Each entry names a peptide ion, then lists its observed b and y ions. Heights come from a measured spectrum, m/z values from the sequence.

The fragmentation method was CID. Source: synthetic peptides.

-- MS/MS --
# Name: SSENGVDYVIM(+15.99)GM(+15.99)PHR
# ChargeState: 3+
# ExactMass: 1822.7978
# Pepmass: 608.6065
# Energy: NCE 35
x=175.071 y=0.028 (b2)
x=175.119 y=0.028 (y1)
x=205.119 y=0.006 (y3^2+)
x=278.637 y=0.002 (y4^2+)
x=304.114 y=0.022 (b3)
x=307.147 y=0.014 (y5^2+)
x=312.178 y=0.005 (y2)
x=380.665 y=0.019 (y6^2+)
x=409.231 y=0.096 (y3)
x=418.157 y=0.060 (b4)
x=437.207 y=0.099 (y7^2+)
x=475.178 y=0.019 (b5)
x=486.741 y=0.058 (y8^2+)
x=556.266 y=0.032 (y4)
x=568.273 y=0.115 (y9^2+)
x=574.247 y=0.061 (b6)
x=613.287 y=0.038 (y5)
x=625.786 y=0.505 (y10^2+)
x=675.321 y=0.221 (y11^2+)
x=689.274 y=0.028 (b7)
x=703.831 y=0.593 (y12^2+)
x=760.853 y=0.957 (y13^2+)
x=825.374 y=1.000 (y14^2+)
x=852.337 y=0.015 (b8)
x=868.890 y=0.035 (y15^2+)
x=873.407 y=0.069 (y7)
x=951.405 y=0.016 (b9)
x=972.475 y=0.014 (y8)
x=1064.490 y=0.001 (b10)
x=1135.539 y=0.007 (y9)
x=1211.525 y=0.002 (b11)
x=1250.566 y=0.006 (y10)
x=1268.546 y=0.001 (b12)
x=1415.582 y=0.002 (b13)

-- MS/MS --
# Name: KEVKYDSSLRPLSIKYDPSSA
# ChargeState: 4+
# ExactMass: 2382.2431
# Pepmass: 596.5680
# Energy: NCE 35
x=177.087 y=0.051 (y2)
x=243.158 y=0.007 (b4^2+)
x=255.138 y=0.004 (b6^3+)
x=258.145 y=0.012 (b2)
x=264.119 y=0.005 (y3)
x=284.148 y=0.004 (b7^3+)
x=313.159 y=0.005 (b8^3+)
x=324.689 y=0.030 (b5^2+)
x=350.854 y=0.012 (b9^3+)
x=357.213 y=0.024 (b3)
x=361.172 y=0.153 (y4)
x=382.203 y=0.085 (b6^2+)
x=384.182 y=0.003 (y7^2+)
x=402.887 y=0.011 (b10^3+)
x=425.719 y=0.009 (b7^2+)
x=435.238 y=0.006 (b11^3+)
x=445.242 y=0.005 (y12^3+)
x=469.235 y=0.011 (b8^2+)
x=472.933 y=0.013 (b12^3+)
x=476.199 y=0.019 (y5)
x=484.240 y=0.007 (y9^2+)
x=485.308 y=0.035 (b4)
x=501.944 y=0.037 (b13^3+)
x=525.777 y=0.014 (b9^2+)
x=539.638 y=0.017 (b14^3+)
x=540.782 y=0.022 (y10^2+)
x=540.958 y=0.022 (y15^3+)
x=579.300 y=0.104 (y16^3+)
x=582.337 y=0.036 (b15^3+)
x=603.828 y=0.026 (b10^2+)
x=633.655 y=0.013 (y17^3+)
x=648.372 y=0.008 (b5)
x=652.354 y=0.008 (b11^2+)
x=667.359 y=0.028 (y12^2+)
x=675.033 y=0.618 (b17^3+)
x=676.353 y=0.066 (y18^3+)
x=707.384 y=0.078 (b18^3+)
x=709.376 y=0.088 (y19^3+)
x=723.901 y=0.046 (y13^2+)
x=736.395 y=1.000 (b19^3+)
x=763.398 y=0.036 (b6)
x=767.357 y=0.061 (y7)
x=767.417 y=0.061 (y14^2+)
x=808.954 y=0.197 (b14^2+)
x=810.933 y=0.254 (y15^2+)
x=850.430 y=0.033 (b7)
x=868.447 y=0.074 (y16^2+)
x=873.001 y=0.032 (b15^2+)
x=880.441 y=0.006 (y8)
x=937.463 y=0.005 (b8)
x=949.978 y=0.025 (y17^2+)
x=954.533 y=0.009 (b16^2+)
x=967.473 y=0.012 (y9)
x=1012.047 y=0.038 (b17^2+)
x=1014.026 y=0.007 (y18^2+)
x=1060.573 y=0.004 (b18^2+)
x=1063.560 y=0.007 (y19^2+)
x=1080.557 y=0.001 (y10)
x=1104.089 y=0.003 (b19^2+)
x=1177.610 y=0.006 (y11)
x=1206.648 y=0.001 (b10)
x=1303.700 y=0.001 (b11)
x=1503.817 y=0.001 (b13)

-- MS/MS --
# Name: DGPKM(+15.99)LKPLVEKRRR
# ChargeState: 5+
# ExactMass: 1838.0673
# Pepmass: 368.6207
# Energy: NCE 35
x=163.112 y=0.014 (y3^3+)
x=166.114 y=0.009 (y2^2+)
x=173.056 y=0.040 (b2)
x=175.119 y=0.200 (y1)
x=205.810 y=1.000 (y4^3+)
x=244.164 y=0.017 (y3^2+)
x=248.824 y=0.027 (y5^3+)
x=262.811 y=0.007 (b7^3+)
x=270.108 y=0.012 (b3)
x=273.123 y=0.005 (b5^2+)
x=281.847 y=0.043 (y6^3+)
x=295.162 y=0.009 (b8^3+)
x=308.212 y=0.281 (y4^2+)
x=319.542 y=0.023 (y7^3+)
x=329.665 y=0.068 (b6^2+)
x=331.220 y=0.038 (y2)
x=332.856 y=0.930 (b9^3+)
x=372.733 y=0.116 (y5^2+)
x=393.713 y=0.079 (b7^2+)
x=394.591 y=0.042 (y9^3+)
x=398.203 y=0.039 (b4)
x=408.893 y=0.059 (b11^3+)
x=422.267 y=0.318 (y6^2+)
x=432.286 y=0.531 (y10^3+)
x=442.239 y=0.049 (b8^2+)
x=451.592 y=0.035 (b12^3+)
x=478.809 y=0.150 (y7^2+)
x=481.298 y=0.049 (y11^3+)
x=487.321 y=0.015 (y3)
x=498.781 y=0.250 (b9^2+)
x=503.625 y=0.006 (b13^3+)
x=527.336 y=0.251 (y8^2+)
x=545.239 y=0.019 (b5)
x=548.315 y=0.027 (b10^2+)
x=555.659 y=0.095 (b14^3+)
x=556.347 y=0.042 (y13^3+)
x=575.354 y=0.004 (y14^3+)
x=591.383 y=0.014 (y9^2+)
x=612.836 y=0.169 (b11^2+)
x=615.416 y=0.009 (y4)
x=647.925 y=0.002 (y10^2+)
x=658.323 y=0.055 (b6)
x=721.443 y=0.001 (y11^2+)
x=786.418 y=0.010 (b7)
x=862.527 y=0.001 (y14^2+)
x=883.471 y=0.001 (b8)

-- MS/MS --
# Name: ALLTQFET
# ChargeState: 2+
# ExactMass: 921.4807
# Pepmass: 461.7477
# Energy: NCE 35
x=185.128 y=1.000 (b2)
x=249.108 y=0.081 (y2)
x=298.213 y=0.661 (b3)
x=396.177 y=0.864 (y3)
x=399.260 y=0.362 (b4)
x=524.235 y=0.252 (y4)
x=527.319 y=0.820 (b5)
x=625.283 y=0.449 (y5)
x=674.387 y=0.108 (b6)
x=738.367 y=0.937 (y6)
x=803.430 y=0.281 (b7)
x=851.451 y=0.005 (y7)

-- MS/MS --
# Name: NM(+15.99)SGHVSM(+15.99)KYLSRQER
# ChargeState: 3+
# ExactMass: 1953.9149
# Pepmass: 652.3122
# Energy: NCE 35
x=262.086 y=0.097 (b2)
x=304.162 y=0.010 (y2)
x=338.180 y=0.010 (y5^2+)
x=349.118 y=0.027 (b3)
x=365.153 y=0.015 (b7^2+)
x=394.722 y=0.012 (y6^2+)
x=406.139 y=0.013 (b4)
x=432.220 y=0.019 (y3)
x=476.254 y=0.017 (y7^2+)
x=502.718 y=0.008 (b9^2+)
x=540.301 y=0.011 (y8^2+)
x=543.198 y=0.069 (b5)
x=584.250 y=0.027 (b10^2+)
x=588.321 y=0.040 (y4)
x=613.819 y=0.095 (y9^2+)
x=640.792 y=0.318 (b11^2+)
x=657.335 y=0.034 (y10^2+)
x=675.353 y=0.099 (y5)
x=684.308 y=0.008 (b12^2+)
x=706.869 y=0.173 (y11^2+)
x=729.298 y=0.008 (b7)
x=762.358 y=0.004 (b13^2+)
x=775.399 y=0.128 (y12^2+)
x=788.437 y=0.016 (y6)
x=803.910 y=0.294 (y13^2+)
x=826.388 y=0.019 (b14^2+)
x=847.426 y=1.000 (y14^2+)
x=890.909 y=0.130 (b15^2+)
x=920.943 y=0.008 (y15^2+)
x=951.501 y=0.002 (y7)
x=1004.429 y=0.003 (b9)

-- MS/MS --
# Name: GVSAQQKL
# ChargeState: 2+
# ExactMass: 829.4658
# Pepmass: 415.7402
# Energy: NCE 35
x=132.102 y=0.059 (y1)
x=157.097 y=0.236 (b2)
x=244.129 y=0.059 (b3)
x=258.661 y=0.008 (y4^2+)
x=260.197 y=0.081 (y2)
x=294.179 y=0.002 (y5^2+)
x=315.166 y=0.041 (b4)
x=337.695 y=0.354 (y6^2+)
x=350.193 y=0.237 (b7^2+)
x=387.229 y=0.012 (y7^2+)
x=388.255 y=0.078 (y3)
x=443.225 y=0.048 (b5)
x=516.314 y=0.137 (y4)
x=571.283 y=0.076 (b6)
x=587.351 y=0.116 (y5)
x=674.383 y=1.000 (y6)
x=699.378 y=0.273 (b7)

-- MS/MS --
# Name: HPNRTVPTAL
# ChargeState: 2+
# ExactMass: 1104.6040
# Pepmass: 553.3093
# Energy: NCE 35
x=203.139 y=0.048 (y2)
x=235.119 y=0.272 (b2)
x=303.659 y=0.006 (b5^2+)
x=304.187 y=0.025 (y3)
x=349.162 y=0.005 (b3)
x=353.193 y=0.048 (b6^2+)
x=401.239 y=0.636 (y4)
x=436.253 y=0.013 (y8^2+)
x=452.243 y=0.286 (b8^2+)
x=484.780 y=0.859 (y9^2+)
x=487.762 y=1.000 (b9^2+)
x=500.308 y=0.055 (y5)
x=505.263 y=0.034 (b4)
x=601.356 y=0.016 (y6)
x=606.311 y=0.032 (b5)
x=705.379 y=0.726 (b6)
x=757.457 y=0.033 (y7)
x=802.432 y=0.018 (b7)
x=871.500 y=0.326 (y8)
x=903.480 y=0.018 (b8)
x=968.552 y=0.696 (y9)
x=974.517 y=0.026 (b9)

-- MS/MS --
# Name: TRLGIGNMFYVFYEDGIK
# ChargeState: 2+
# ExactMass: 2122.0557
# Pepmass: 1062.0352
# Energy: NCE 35
x=317.218 y=0.241 (y3)
x=371.240 y=0.058 (b3)
x=428.262 y=0.062 (b4)
x=432.245 y=0.233 (y4)
x=541.346 y=0.133 (b5)
x=561.288 y=0.160 (y5)
x=567.279 y=0.074 (y9^2+)
x=577.295 y=0.041 (b10^2+)
x=598.367 y=0.082 (b6)
x=626.829 y=0.082 (b11^2+)
x=640.814 y=0.040 (y10^2+)
x=700.363 y=0.091 (b12^2+)
x=706.334 y=0.066 (y11^2+)
x=712.410 y=0.162 (b7)
x=724.351 y=0.345 (y6)
x=763.355 y=0.065 (y12^2+)
x=781.895 y=0.093 (b13^2+)
x=843.451 y=0.256 (b8)
x=846.416 y=0.148 (b14^2+)
x=848.408 y=0.059 (y14^2+)
x=871.420 y=0.628 (y7)
x=903.930 y=0.110 (b15^2+)
x=932.440 y=0.294 (b16^2+)
x=933.461 y=0.177 (y16^2+)
x=970.488 y=0.426 (y8)
x=988.982 y=0.262 (b17^2+)
x=990.519 y=0.450 (b9)
x=1011.511 y=0.205 (y17^2+)
x=1133.551 y=0.276 (y9)
x=1153.582 y=0.502 (b10)
x=1252.651 y=0.892 (b11)
x=1280.620 y=0.195 (y10)
x=1399.719 y=0.699 (b12)
x=1411.660 y=0.105 (y11)
x=1562.782 y=0.301 (b13)
x=1582.725 y=0.137 (y13)
x=1691.825 y=0.387 (b14)
x=1695.809 y=0.045 (y14)
x=1752.830 y=0.045 (y15)
x=1806.852 y=1.000 (b15)
x=1863.873 y=0.227 (b16)
x=1865.914 y=0.047 (y16)
x=1976.958 y=0.239 (b17)

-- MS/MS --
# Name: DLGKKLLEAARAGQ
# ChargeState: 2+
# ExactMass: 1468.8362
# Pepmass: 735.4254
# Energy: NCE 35
x=229.118 y=0.008 (b2)
x=275.135 y=0.015 (y3)
x=286.140 y=0.011 (b3)
x=384.753 y=0.001 (b7^2+)
x=408.222 y=0.003 (y8^2+)
x=414.235 y=0.043 (b4)
x=431.236 y=0.094 (y4)
x=449.274 y=0.002 (b8^2+)
x=464.764 y=0.004 (y9^2+)
x=484.792 y=0.005 (b9^2+)
x=502.273 y=0.110 (y5)
x=520.311 y=0.020 (b10^2+)
x=528.812 y=0.059 (y10^2+)
x=542.330 y=0.093 (b5)
x=573.310 y=0.288 (y6)
x=592.859 y=0.078 (y11^2+)
x=598.362 y=0.142 (b11^2+)
x=621.370 y=0.180 (y12^2+)
x=633.880 y=0.092 (b12^2+)
x=655.414 y=0.144 (b6)
x=662.391 y=0.336 (b13^2+)
x=677.912 y=1.000 (y13^2+)
x=702.353 y=0.336 (y7)
x=768.498 y=0.120 (b7)
x=815.437 y=0.397 (y8)
x=897.540 y=0.137 (b8)
x=928.521 y=0.548 (y9)
x=968.578 y=0.054 (b9)
x=1039.615 y=0.082 (b10)
x=1056.616 y=0.390 (y10)
x=1184.711 y=0.006 (y11)
x=1195.716 y=0.019 (b11)
x=1241.732 y=0.015 (y12)
x=1266.753 y=0.004 (b12)
x=1323.774 y=0.042 (b13)

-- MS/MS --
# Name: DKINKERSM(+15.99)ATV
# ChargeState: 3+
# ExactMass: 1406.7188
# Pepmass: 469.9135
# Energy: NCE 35
x=179.110 y=0.001 (b3^2+)
x=219.134 y=0.109 (y2)
x=236.132 y=0.002 (b4^2+)
x=244.129 y=0.055 (b2)
x=290.171 y=0.005 (y3)
x=300.179 y=0.005 (b5^2+)
x=340.673 y=0.007 (y6^2+)
x=357.213 y=0.047 (b3)
x=364.701 y=0.031 (b6^2+)
x=405.195 y=0.010 (y7^2+)
x=437.206 y=0.253 (y4)
x=442.751 y=0.604 (b7^2+)
x=486.267 y=0.045 (b8^2+)
x=524.238 y=0.073 (y5)
x=526.264 y=0.099 (y9^2+)
x=559.785 y=0.250 (b9^2+)
x=582.806 y=0.380 (y10^2+)
x=595.303 y=0.566 (b10^2+)
x=599.351 y=0.025 (b5)
x=645.827 y=1.000 (b11^2+)
x=646.853 y=0.935 (y11^2+)
x=680.340 y=0.023 (y6)
x=728.394 y=0.008 (b6)
x=809.382 y=0.009 (y7)
x=884.495 y=0.001 (b7)
x=937.477 y=0.002 (y8)
x=1051.520 y=0.001 (y9)
x=1118.562 y=0.001 (b9)

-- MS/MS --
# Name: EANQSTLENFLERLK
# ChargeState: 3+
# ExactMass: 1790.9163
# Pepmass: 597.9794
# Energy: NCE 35
x=201.087 y=0.007 (b2)
x=208.653 y=0.002 (y3^2+)
x=260.197 y=0.005 (y2)
x=273.174 y=0.004 (y4^2+)
x=315.130 y=0.014 (b3)
x=329.716 y=0.003 (y5^2+)
x=403.250 y=0.005 (y6^2+)
x=416.298 y=0.006 (y3)
x=443.188 y=0.005 (b4)
x=460.272 y=0.035 (y7^2+)
x=524.793 y=0.054 (y8^2+)
x=530.221 y=0.002 (b5)
x=545.341 y=0.005 (y4)
x=581.335 y=0.178 (y9^2+)
x=631.859 y=0.273 (y10^2+)
x=658.425 y=0.016 (y5)
x=675.375 y=1.000 (y11^2+)
x=739.404 y=0.199 (y12^2+)
x=744.352 y=0.003 (b7)
x=766.871 y=0.004 (b13^2+)
x=796.426 y=0.149 (y13^2+)
x=823.413 y=0.003 (b14^2+)
x=831.944 y=0.007 (y14^2+)
x=873.395 y=0.001 (b8)
x=987.438 y=0.001 (b9)
x=1048.579 y=0.001 (y8)
x=1247.590 y=0.001 (b11)
x=1349.742 y=0.001 (y11)

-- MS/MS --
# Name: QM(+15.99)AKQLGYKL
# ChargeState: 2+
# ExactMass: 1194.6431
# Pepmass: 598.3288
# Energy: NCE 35
x=260.197 y=0.452 (y2)
x=276.101 y=0.087 (b2)
x=297.186 y=0.013 (y5^2+)
x=302.150 y=0.026 (b5^2+)
x=347.138 y=0.066 (b3)
x=358.692 y=0.002 (b6^2+)
x=361.216 y=0.027 (y6^2+)
x=387.202 y=0.027 (b7^2+)
x=423.260 y=0.116 (y3)
x=425.263 y=0.029 (y7^2+)
x=460.782 y=0.077 (y8^2+)
x=475.233 y=0.060 (b4)
x=480.282 y=0.384 (y4)
x=532.781 y=1.000 (b9^2+)
x=534.299 y=0.194 (y9^2+)
x=593.366 y=0.045 (y5)
x=716.376 y=0.085 (b6)
x=721.424 y=0.191 (y6)
x=773.397 y=0.068 (b7)
x=849.519 y=0.114 (y7)
x=920.556 y=0.619 (y8)
x=936.461 y=0.369 (b8)
x=1067.592 y=0.003 (y9)